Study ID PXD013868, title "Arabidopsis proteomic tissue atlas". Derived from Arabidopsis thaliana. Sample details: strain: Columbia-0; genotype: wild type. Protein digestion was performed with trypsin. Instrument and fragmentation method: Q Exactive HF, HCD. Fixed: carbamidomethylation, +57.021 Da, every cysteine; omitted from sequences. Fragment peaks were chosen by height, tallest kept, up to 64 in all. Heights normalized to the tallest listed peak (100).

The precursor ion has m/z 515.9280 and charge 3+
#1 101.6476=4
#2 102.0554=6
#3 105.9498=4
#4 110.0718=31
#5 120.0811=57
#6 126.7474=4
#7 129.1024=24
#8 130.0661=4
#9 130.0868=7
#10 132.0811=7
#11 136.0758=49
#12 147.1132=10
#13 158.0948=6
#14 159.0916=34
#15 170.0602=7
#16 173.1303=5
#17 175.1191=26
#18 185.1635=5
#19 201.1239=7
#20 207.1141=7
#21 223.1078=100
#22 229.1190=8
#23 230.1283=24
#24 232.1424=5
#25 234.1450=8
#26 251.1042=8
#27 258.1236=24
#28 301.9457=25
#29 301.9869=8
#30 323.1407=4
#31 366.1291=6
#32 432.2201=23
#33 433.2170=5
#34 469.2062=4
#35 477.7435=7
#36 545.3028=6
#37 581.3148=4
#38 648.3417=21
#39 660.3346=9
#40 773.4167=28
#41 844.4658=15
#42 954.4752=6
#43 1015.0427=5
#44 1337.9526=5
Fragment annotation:
- imm H, 110.0718
- imm F, 120.0811
- y1-H2O, 129.1024
- y1-NH3, 130.0868
- imm Y, 136.0758
- y1, 147.1132
- DL-CO internal, 201.1239
- a2, 223.1078
- DL internal, 229.1190
- y2, 234.1450
- b2, 251.1042
- b3, 366.1291
- y8 2+, 477.7435
- y11 2+, 648.3417
- y8, 954.4752
Leading candidate: SYDLLHADHLFSK
Reliability: 0.90
Modifications: none
Elemental formula: C71H104N18O21
Monoisotopic mass: 1544.7623 Da
Explained intensity: 53%
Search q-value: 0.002
Observed mass: 1544.762 Da
Order taken from the database: S1-Y2, H6-F11